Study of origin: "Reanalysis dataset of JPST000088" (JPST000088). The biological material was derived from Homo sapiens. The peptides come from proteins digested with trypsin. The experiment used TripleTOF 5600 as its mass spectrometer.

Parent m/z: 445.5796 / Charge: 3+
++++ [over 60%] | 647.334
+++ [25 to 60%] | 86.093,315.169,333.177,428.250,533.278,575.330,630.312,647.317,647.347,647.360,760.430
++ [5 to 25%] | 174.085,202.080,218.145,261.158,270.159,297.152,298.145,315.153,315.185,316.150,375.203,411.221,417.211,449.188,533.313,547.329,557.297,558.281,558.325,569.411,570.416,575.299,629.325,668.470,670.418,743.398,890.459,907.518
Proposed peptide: NSILFLNSLDAK
Est. probability: 0.99
Modifications: none
Elemental formula: C60H99N15O19
Theoretical neutral mass: 1333.7242 Da
Mass error: -5.4 ppm
Share of listed intensity explained: 61%
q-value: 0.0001
Protein: DnaJ homolog subfamily C member 10 (DNAJC10, Q8IXB1)
Protein positions: 326-337
Organism: Homo sapiens
What each peak is:
86.093: imm(L/I)
174.085: a2
202.080: b2
261.158: int LF
297.152: b3-H2O
298.145: b3-NH3
315.169: b3
316.150: y3-NH3
333.177: y3
375.203: int FLN
411.221: b4-NH3
428.250: b4
547.329: a5
557.297: b5-H2O
558.325: y10-H2O^2
575.330: b5
629.325: y6-H2O
630.312: y6-NH3
647.334: y6
743.398: y7-NH3
760.430: y7
890.459: y8-NH3